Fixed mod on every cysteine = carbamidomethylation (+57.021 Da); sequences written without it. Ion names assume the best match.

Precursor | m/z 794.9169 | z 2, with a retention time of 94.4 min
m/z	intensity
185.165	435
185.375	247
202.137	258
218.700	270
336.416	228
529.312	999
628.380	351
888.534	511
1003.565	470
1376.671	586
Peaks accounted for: 529.312 = y5, 628.380 = y6, 888.534 = y8, 1003.565 = y9, 1376.671 = y12, 185.165 = a2
Proposed sequence: LVDEEDFIVPVGTR (confidence 90%)
Precursor error: +3.0 ppm; Share of listed intensity explained: 77%; Observed mass: 1587.819 Da

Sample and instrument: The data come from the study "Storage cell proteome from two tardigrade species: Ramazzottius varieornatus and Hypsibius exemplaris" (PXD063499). The study covers Ramazzottius varieornatus and Hypsibius exemplaris. Sample conditions: material: storage cells; treatment: starved 48 h. enzyme=trypsin. Instrument: Orbitrap Exploris 480, HCD.